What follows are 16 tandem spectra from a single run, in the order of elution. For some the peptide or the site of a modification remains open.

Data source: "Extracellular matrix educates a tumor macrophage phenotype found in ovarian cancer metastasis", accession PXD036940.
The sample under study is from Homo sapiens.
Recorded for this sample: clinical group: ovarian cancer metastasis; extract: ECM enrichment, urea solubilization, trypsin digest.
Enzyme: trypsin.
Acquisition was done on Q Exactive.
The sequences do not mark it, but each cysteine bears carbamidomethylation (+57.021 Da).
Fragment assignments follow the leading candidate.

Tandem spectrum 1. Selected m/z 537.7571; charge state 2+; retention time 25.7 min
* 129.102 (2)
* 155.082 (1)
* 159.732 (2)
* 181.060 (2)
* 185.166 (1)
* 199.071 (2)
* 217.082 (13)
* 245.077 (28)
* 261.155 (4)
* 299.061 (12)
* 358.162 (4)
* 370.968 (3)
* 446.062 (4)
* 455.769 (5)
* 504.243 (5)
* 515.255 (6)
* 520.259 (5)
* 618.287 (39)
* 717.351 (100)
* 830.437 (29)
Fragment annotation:
mz,ion
261.155,y(2)+ +NK
504.243,y(4)+ +NE
618.287,y(5)+ +N
717.351,y(6)+ +V
830.437,y(7)+ +I
245.077,b(2)+ +DE
358.162,b(3)+ +I
129.102,y(1)-H2O+
217.082,a(2)+
Top candidate: DEIVNNENK (confidence 99%)
PTMs: none
Chemical formula: C43H71N13O19
Calculated mass: 1073.4989 Da
Explained intensity: 83%
Bond coverage: 5 of 8
Observed mass: 1073.500 Da
Order not fixed by the main ion series: D1-E2, N6-E7, N8-K9

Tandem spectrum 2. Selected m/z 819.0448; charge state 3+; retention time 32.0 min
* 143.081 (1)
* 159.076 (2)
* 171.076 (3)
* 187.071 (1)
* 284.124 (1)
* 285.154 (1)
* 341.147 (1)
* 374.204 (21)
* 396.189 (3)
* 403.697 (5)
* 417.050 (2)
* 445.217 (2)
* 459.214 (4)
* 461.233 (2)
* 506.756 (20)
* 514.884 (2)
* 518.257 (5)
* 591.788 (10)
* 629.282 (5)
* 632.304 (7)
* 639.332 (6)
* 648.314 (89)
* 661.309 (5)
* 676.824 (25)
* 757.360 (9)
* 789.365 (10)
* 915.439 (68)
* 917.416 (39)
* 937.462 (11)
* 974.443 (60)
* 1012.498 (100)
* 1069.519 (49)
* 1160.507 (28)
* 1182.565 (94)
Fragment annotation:
mz,ion
374.204,y(4)+
461.233,y(5)+ +S
518.257,y(6)+ +G
632.304,y(7)+ +N
915.439,y(10)+ +P(ox)GI
1012.498,y(11)+ +P
506.756,y(11)++
1069.519,y(12)+ +G
1182.565,y(13)+ +P(ox)
591.788,y(13)++
648.314,y(14)++ +P(ox)
676.824,y(15)++ +G
937.462,y(21)++
187.071,b(2)+ +GE
284.124,b(3)+ +P
341.147,b(4)+ +G
1160.507,b(13)+
159.076,a(2)+
143.081,int GP(ox)-CO
171.076,int GP(ox)
285.154,int GIN
396.189,int PGP(ox)Q
Top candidate: GEPGP(ox)QGHAGAQGP(ox)P(ox)GPP(ox)GINGSP(ox)GGK (confidence 45%); else GEP(ox)GPQGHAGAQGP(ox)P(ox)GPP(ox)GINGSP(ox)GGK (confidence 20%)
Same sequence; the site is what is uncertain.
Observed mass: 2454.113 Da

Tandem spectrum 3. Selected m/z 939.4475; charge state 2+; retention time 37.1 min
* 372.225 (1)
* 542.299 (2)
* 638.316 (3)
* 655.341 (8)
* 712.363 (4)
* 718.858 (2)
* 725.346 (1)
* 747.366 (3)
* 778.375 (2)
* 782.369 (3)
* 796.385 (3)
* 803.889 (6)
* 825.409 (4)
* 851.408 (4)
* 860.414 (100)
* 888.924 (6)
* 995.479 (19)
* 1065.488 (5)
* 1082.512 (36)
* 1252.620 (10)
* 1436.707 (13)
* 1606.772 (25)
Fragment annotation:
mz,ion
372.225,y(4)+
542.299,y(6)+ +P(ox)G
655.341,y(7)+ +P(ox)
712.363,y(8)+ +G
825.409,y(9)+ +P(ox)
995.479,y(11)+ +GP(ox)
1082.512,y(12)+ +S
1252.620,y(14)+ +GI
1436.707,y(16)+ +PS
718.858,y(16)++
747.366,y(17)++ +G
1606.772,y(18)+ +P(ox)
803.889,y(18)++
860.414,y(19)++ +P(ox)
888.924,y(20)++ +G
796.385,b(9)+
638.316,y(7)-NH3+
1065.488,y(12)-NH3+
851.408,y(19)-H2O++
778.375,b(9)-H2O+
Top candidate: TGP(ox)P(ox)GPSGISGP(ox)P(ox)GP(ox)P(ox)GPAGK (confidence 75%)
Observed mass: 1876.880 Da

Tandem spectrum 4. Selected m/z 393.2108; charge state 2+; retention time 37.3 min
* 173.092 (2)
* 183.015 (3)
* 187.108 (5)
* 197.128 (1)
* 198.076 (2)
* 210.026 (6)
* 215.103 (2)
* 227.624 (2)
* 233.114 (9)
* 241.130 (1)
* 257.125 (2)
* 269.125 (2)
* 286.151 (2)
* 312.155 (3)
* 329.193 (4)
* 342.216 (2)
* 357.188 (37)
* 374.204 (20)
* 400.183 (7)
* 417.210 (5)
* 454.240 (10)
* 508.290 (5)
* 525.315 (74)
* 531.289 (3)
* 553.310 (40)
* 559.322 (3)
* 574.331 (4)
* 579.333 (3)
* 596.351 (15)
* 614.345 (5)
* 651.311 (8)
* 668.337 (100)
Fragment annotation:
mz,ion
233.114,y(2)+ +DV
286.151,b(2)+ +RE
357.188,b(3)+ +A
454.240,b(4)+ +P
227.624,b(4)++
553.310,b(5)+ +V
668.337,b(6)+ +D
215.103,y(2)-H2O+
269.125,b(2)-NH3+
651.311,b(6)-NH3+
329.193,a(3)+
525.315,a(5)+
197.128,int PV
312.155,int PVD
Top candidate: REAPVDV (confidence 98%)
PTMs: none
Chemical formula: C33H56N10O12
Calculated mass: 784.4079 Da
Explained intensity: 76%
Bond coverage: 5 of 6
Observed mass: 784.407 Da
Order not fixed by the main ion series: R1-E2

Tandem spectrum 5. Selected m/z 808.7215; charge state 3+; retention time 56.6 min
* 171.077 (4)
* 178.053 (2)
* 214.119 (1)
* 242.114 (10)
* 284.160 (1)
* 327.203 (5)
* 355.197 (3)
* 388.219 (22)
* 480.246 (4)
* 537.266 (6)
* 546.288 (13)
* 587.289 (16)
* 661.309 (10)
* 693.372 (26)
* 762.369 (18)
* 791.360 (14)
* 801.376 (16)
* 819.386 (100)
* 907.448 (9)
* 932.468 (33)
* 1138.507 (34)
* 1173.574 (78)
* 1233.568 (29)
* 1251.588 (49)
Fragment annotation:
mz,ion
388.219,y(4)+
546.288,y(6)+ +GT
661.309,y(7)+ +D
762.369,y(8)+ +T
819.386,y(9)+ +G
932.468,y(10)+ +I
1173.574,y(13)+ +P(ox)GA
587.289,y(13)++
1138.507,b(13)+
1251.588,b(14)+ +L
801.376,y(9)-H2O+
1233.568,b(14)-H2O+
171.077,int P(ox)G
242.114,int P(ox)GA
284.160,int P(ox)GL
355.197,int LP(ox)GA
480.246,int PP(ox)GP(ox)V
537.266,int PP(ox)GP(ox)VG
Top candidate: GETGPP(ox)GP(ox)VGSP(ox)GLP(ox)GAIGTDGTP(ox)GAK (confidence 20%); else GETGP(ox)P(ox)GPVGSP(ox)GLP(ox)GAIGTDGTP(ox)GAK (confidence 20%)
Same sequence; the site is what is uncertain.
Observed mass: 2423.143 Da

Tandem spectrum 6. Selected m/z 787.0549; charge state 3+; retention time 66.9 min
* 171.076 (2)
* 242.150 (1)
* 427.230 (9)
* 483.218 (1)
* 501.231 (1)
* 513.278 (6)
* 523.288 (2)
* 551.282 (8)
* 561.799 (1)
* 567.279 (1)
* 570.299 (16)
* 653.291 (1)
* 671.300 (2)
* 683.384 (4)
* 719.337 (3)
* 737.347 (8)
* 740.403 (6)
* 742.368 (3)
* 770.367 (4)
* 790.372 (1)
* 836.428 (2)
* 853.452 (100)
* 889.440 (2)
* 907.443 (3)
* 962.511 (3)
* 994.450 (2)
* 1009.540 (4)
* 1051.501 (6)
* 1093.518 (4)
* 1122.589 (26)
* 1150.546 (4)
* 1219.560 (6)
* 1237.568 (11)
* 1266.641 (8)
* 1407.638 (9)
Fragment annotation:
mz,ion
513.278,y(5)+
570.299,y(6)+ +G
683.384,y(7)+ +I
740.403,y(8)+ +G
853.452,y(9)+ +P(ox)
427.230,y(9)++
1009.540,y(11)+ +GV
1122.589,y(12)+ +P(ox)
561.799,y(12)++
1266.641,y(14)+ +GS
737.347,b(8)+
994.450,b(11)+ +P(ox)GS
1093.518,b(12)+ +V
1150.546,b(13)+ +G
1237.568,b(14)+ +S
1407.638,b(16)+ +P(ox)G
836.428,y(9)-NH3+
719.337,b(8)-H2O+
1219.560,b(14)-H2O+
171.076,int P(ox)G
501.231,int P(ox)GSVGS
551.282,int P(ox)GPP(ox)GL
Top candidate: GEP(ox)GPP(ox)GLP(ox)GSVGSP(ox)GVP(ox)GIGPP(ox)GAR (confidence 30%)
Observed mass: 2358.143 Da

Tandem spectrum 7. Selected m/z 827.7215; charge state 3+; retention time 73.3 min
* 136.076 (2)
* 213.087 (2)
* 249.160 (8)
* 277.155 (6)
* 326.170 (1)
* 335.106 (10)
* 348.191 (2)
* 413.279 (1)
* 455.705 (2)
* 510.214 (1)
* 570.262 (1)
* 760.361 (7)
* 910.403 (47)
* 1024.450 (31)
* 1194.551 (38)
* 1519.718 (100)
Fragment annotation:
mz,ion
570.262,y(4)+
910.403,y(7)+ +PNE
455.705,y(7)++
1024.450,y(8)+ +N
1194.551,y(10)+ +GL
1519.718,y(13)+ +PID
760.361,y(13)++
277.155,b(2)+ +LY
348.191,b(3)+ +A
249.160,a(2)+
213.087,int PD
326.170,int PID
136.076,immonium Y
Top candidate: LYASPDVSEPIDGLNPNEEEHR (confidence 90%)
PTMs: none
Chemical formula: C106H161N29O40
Calculated mass: 2480.1456 Da
Explained intensity: 95%
Bond coverage: 7 of 21
Observed mass: 2480.143 Da
Order not fixed by the main ion series: L1-Y2, S4-E9, P10-D12, G13-L14, P16-E18, E19-R22

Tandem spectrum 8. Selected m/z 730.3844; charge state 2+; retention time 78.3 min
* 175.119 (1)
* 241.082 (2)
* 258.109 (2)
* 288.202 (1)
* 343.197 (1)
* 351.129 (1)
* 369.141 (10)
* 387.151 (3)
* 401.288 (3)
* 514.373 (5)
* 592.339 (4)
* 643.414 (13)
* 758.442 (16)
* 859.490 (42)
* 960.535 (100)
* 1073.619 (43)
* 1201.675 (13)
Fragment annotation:
mz,ion
175.119,y(1)+ +R
288.202,y(2)+ +I
401.288,y(3)+ +L
514.373,y(4)+ +I
643.414,y(5)+ +E
758.442,y(6)+ +D
859.490,y(7)+ +T
960.535,y(8)+ +T
1073.619,y(9)+ +L
1201.675,y(10)+ +Q
387.151,b(3)+ +EEQ
592.339,y(10)-H2O++
241.082,b(2)-H2O+
369.141,b(3)-H2O+
258.109,int EQ
343.197,int QLT
Top candidate: EEQLTTDEILIR (confidence 99%)
PTMs: none
Chemical formula: C62H106N16O24
Calculated mass: 1458.7566 Da
Explained intensity: 100%
Bond coverage: 10 of 11
Observed mass: 1458.754 Da
Order not fixed by the main ion series: none

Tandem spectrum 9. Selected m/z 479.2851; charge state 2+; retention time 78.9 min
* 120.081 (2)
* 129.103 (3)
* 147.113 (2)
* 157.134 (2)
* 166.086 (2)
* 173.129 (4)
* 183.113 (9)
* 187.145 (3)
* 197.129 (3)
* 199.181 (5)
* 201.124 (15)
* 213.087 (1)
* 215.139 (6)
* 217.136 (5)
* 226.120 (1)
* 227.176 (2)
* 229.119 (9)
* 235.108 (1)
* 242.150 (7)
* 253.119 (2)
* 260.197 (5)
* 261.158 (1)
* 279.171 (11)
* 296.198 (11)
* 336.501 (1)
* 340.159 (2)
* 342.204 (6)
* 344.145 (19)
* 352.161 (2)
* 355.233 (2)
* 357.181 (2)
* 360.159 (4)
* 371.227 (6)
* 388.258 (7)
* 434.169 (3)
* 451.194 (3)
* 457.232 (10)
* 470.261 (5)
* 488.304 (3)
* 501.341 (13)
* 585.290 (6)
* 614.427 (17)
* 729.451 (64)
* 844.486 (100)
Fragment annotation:
mz,ion
147.113,y(1)+ +K
260.197,y(2)+ +L
388.258,y(3)+ +Q
501.341,y(4)+ +L
614.427,y(5)+ +L
729.451,y(6)+ +D
844.486,y(7)+ +D
229.119,b(2)+ +LD
344.145,b(3)+ +D
457.232,b(4)+ +L
129.103,y(1)-H2O+
371.227,y(3)-NH3+
201.124,a(2)+
199.181,int LL-CO
227.176,int LL
242.150,int LQ
342.204,int DLL
355.233,int LLQ
470.261,int DLLQ
Top candidate: LDDLLQLK (confidence 99%)
PTMs: none
Chemical formula: C43H76N10O14
Calculated mass: 956.5542 Da
Explained intensity: 77%
Bond coverage: 7 of 7
Observed mass: 956.556 Da
Order not fixed by the main ion series: none

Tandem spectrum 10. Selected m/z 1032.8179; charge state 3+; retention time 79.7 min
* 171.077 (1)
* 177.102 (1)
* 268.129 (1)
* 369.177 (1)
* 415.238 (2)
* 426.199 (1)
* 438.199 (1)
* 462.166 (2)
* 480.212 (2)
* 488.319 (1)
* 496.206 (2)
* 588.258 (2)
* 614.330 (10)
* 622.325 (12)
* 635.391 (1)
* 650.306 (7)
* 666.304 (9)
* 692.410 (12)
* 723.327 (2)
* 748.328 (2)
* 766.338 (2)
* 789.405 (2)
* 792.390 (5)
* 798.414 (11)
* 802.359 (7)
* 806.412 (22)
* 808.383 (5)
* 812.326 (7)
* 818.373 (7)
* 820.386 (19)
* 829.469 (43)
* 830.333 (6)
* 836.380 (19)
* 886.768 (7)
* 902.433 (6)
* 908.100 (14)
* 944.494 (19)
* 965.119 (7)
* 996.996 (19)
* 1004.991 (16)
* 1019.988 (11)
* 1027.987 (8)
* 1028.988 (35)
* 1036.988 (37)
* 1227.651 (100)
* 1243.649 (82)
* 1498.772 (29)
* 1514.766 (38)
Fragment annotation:
mz,ion
488.319,y(4)+
635.391,y(5)+ +F
692.410,y(6)+ +G
829.469,y(7)+ +H
415.238,y(7)++
944.494,y(8)+ +D
1227.651,y(11)+ +PSV
614.330,y(11)++
1498.772,y(14)+ +P(ox)GT
806.412,y(15)++ +P(ox)
1036.988,y(20)++
1004.991,y(20)-CH4SO++
1027.987,y(20)-H2O++
177.102,a(2)+
171.077,int P(ox)G
268.129,int P(ox)GP
369.177,int P(ox)GTP
438.199,int P(ox)GPP(ox)G
462.166,int P(ox)GSM(ox)G
480.212,int PP(ox)GPD
Top candidate: GFP(ox)GPP(ox)GPDGLP(ox)GSM(ox)GP(ox)P(ox)GTPSVDHGFLVTR (confidence 20%); else GFP(ox)GP(ox)P(ox)GPDGLP(ox)GSM(ox)GPP(ox)GTPSVDHGFLVTR (confidence 10%); else GFP(ox)GP(ox)P(ox)GPDGLP(ox)GSMGP(ox)P(ox)GTPSVDHGFLVTR (confidence 5%)
Same sequence; the site is what is uncertain.
Observed mass: 3095.432 Da

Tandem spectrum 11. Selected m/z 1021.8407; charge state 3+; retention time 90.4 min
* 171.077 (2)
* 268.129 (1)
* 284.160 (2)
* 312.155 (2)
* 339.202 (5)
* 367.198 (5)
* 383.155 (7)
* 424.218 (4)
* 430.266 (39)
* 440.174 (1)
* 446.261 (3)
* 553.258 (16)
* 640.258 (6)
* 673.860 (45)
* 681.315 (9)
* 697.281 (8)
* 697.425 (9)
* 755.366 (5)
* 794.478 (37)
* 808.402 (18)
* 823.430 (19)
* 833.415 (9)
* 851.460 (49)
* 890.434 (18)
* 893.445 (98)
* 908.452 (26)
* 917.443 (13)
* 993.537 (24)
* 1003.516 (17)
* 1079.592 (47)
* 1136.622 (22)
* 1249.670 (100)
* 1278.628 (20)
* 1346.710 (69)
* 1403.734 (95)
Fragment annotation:
mz,ion
430.266,y(4)+
697.425,y(7)+ +PGL
794.478,y(8)+ +P
1079.592,y(11)+ +PMG
1136.622,y(12)+ +G
1249.670,y(13)+ +P(ox)
1346.710,y(14)+ +P
673.860,y(14)++
1403.734,y(15)+ +G
808.402,y(17)++ +PD
893.445,y(19)++ +P(ox)G
284.160,b(3)+ +GIP(ox)
908.452,b(10)+
1278.628,b(14)+
833.415,b(9)-H2O+
890.434,b(10)-H2O+
1003.516,b(11)-H2O+
171.077,int P(ox)G
268.129,int P(ox)GP
367.198,int P(ox)GPV
383.155,int P(ox)GPD
424.218,int P(ox)GPVG
440.174,int P(ox)GPDG
553.258,int P(ox)GPVGE
Top candidate: GIP(ox)GPVGEQGLP(ox)GSP(ox)GPDGPP(ox)GPMGPPGLP(ox)GLK (confidence 35%)
Observed mass: 3062.500 Da

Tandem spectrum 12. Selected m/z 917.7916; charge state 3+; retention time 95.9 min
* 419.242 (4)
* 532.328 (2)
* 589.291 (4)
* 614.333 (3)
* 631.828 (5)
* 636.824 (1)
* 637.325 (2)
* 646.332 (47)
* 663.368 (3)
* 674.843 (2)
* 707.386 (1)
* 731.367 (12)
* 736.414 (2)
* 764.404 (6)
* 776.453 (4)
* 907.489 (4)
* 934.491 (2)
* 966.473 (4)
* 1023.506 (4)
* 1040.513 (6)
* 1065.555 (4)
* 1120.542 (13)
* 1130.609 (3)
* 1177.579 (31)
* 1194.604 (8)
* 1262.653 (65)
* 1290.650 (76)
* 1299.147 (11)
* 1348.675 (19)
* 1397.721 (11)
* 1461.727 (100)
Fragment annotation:
mz,ion
419.242,y(3)+ +PFR
532.328,y(4)+ +L
663.368,y(5)+ +M
776.453,y(6)+ +L
907.489,y(7)+ +M
1065.555,y(9)+ +GT
646.332,y(11)++ +P(ox)P(ox)
1348.675,y(12)+ +G
674.843,y(12)++
1461.727,y(13)+ +P(ox)
731.367,y(13)++
1299.147,y(25)++
764.404,b(8)+
934.491,b(10)+ +P(ox)G
1120.542,b(12)+ +AD
1177.579,b(13)+ +G
589.291,b(13)++
1290.650,b(14)+ +L
637.325,y(11)-H2O++
636.824,b(14)-H2O++
736.414,a(8)+
1262.653,a(14)+
Top candidate: GPP(ox)GRP(ox)GLP(ox)GADGLP(ox)GP(ox)P(ox)GTMLMLPFR (confidence 40%); else GPP(ox)GRP(ox)GLP(ox)GADGLP(ox)GPP(ox)GTM(ox)LMLPFR (confidence 25%)
Same sequence; the site is what is uncertain.
Observed mass: 2750.353 Da

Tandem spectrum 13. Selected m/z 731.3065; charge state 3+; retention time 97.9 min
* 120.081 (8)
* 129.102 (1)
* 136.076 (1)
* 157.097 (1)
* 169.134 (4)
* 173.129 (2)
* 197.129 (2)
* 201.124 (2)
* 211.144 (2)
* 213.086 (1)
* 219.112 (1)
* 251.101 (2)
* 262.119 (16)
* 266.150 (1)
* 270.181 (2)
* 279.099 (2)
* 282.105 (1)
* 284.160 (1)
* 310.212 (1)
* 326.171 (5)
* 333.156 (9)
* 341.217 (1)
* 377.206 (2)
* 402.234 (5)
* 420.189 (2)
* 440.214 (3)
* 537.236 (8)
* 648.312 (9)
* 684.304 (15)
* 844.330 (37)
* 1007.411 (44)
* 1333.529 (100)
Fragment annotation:
mz,ion
377.206,y(3)+ +TEK
537.236,y(4)+ +C
684.304,y(5)+ +F
844.330,y(6)+ +C
1007.411,y(7)+ +Y
1333.529,y(10)+ +PDN
262.119,b(2)+ +(carb)-AF
333.156,b(3)+ +A
420.189,b(4)+ +S
129.102,y(1)-H2O+
169.134,int PV-CO
197.129,int PV
213.086,int PD
219.112,int FA
266.150,int SPV-H2O
284.160,int SPV
326.171,int PVE
440.214,int PVEN
120.081,immonium F
136.076,immonium Y
Top candidate: (carb)-AFASPVENPDNYCFCTEK (confidence 80%)
Observed mass: 2190.898 Da

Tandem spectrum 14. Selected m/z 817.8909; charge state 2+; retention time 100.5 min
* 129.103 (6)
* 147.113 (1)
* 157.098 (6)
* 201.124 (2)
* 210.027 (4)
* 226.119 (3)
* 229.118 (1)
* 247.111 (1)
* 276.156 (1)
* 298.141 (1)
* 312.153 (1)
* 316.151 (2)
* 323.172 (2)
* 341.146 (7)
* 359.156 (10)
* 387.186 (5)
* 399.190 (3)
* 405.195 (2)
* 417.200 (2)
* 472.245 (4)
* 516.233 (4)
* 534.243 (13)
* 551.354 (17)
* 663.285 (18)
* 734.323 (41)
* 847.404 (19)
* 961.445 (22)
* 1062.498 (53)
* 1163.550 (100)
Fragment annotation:
mz,ion
147.113,y(1)+ +K
276.156,y(2)+ +E
405.195,y(3)+ +E
534.243,y(4)+ +E
663.285,y(5)+ +E
734.323,y(6)+ +A
847.404,y(7)+ +L
961.445,y(8)+ +N
1062.498,y(9)+ +T
1163.550,y(10)+ +T
157.098,b(1)+ +(carb)-I
359.156,b(3)+ +SD
472.245,b(4)+ +L
387.186,y(3)-H2O+
516.233,y(4)-H2O+
226.119,b(2)-H2O+
341.146,b(3)-H2O+
129.103,a(1)+
201.124,int DL-CO
229.118,int DL
298.141,int SDL-H2O
316.151,int SDL
417.200,int SDLT
Top candidate: (carb)-ISDLTTNLAEEEEK (confidence 85%)
PTMs: carbamylation on the N-terminus
Chemical formula: C67H111N17O30
Calculated mass: 1633.7683 Da
Explained intensity: 92%
Bond coverage: 12 of 13
Observed mass: 1633.767 Da
Order not fixed by the main ion series: S2-D3

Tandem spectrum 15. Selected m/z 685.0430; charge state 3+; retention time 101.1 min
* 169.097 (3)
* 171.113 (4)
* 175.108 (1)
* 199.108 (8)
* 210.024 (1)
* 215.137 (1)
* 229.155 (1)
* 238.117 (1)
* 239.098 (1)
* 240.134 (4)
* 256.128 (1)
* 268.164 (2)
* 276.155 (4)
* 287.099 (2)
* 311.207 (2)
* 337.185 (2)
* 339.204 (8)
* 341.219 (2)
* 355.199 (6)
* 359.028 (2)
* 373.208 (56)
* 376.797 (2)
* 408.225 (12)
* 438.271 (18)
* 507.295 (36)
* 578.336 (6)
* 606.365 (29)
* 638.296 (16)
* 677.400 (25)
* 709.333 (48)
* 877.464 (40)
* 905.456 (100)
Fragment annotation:
mz,ion
175.108,y(2)+ +GV
276.155,y(3)+ +T
373.208,y(4)+ +P
171.113,b(2)+ +VA
268.164,b(3)+ +P
339.204,b(4)+ +A
507.295,b(6)+ +PA
578.336,b(7)+ +A
677.400,b(8)+ +V
355.199,y(4)-H2O+
311.207,a(4)+
238.117,int PTG-H2O
240.134,int APA
256.128,int PTG
337.185,int APAP
341.219,int AAVV
408.225,int PAPAA
438.271,int PAAVV
Top candidate: VAPAPAAVVPPTGPGMAPVPTGV (confidence 90%)
PTMs: none
Chemical formula: C94H153N23O26S
Calculated mass: 2052.1078 Da
Explained intensity: 43%
Bond coverage: 9 of 22
Observed mass: 2052.107 Da
Order not fixed by the main ion series: V1-A2, P5-A6, V9-V19, G22-V23

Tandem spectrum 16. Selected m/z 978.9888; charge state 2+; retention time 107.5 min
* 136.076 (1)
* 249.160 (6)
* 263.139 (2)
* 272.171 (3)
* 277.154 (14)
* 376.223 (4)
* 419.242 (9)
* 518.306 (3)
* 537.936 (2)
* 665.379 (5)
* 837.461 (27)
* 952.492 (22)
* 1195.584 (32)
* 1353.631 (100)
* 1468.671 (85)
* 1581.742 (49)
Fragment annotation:
mz,ion
272.171,y(2)+ +PR
419.242,y(3)+ +F
518.306,y(4)+ +V
665.379,y(5)+ +F
837.461,y(7)+ +TA
952.492,y(8)+ +D
1195.584,y(10)+ +QN(deam)
1353.631,y(12)+ +GT
1468.671,y(13)+ +D
1581.742,y(14)+ +L
277.154,b(2)+ +IY
376.223,b(3)+ +V
249.160,a(2)+
263.139,int YV
136.076,immonium Y
Top candidate: IYVLDGTQN(deam)DTAFVFPR (confidence 75%); else IYVLDGTQ(deam)NDTAFVFPR (confidence 25%)
Same sequence; the site is what is uncertain.
Observed mass: 1955.963 Da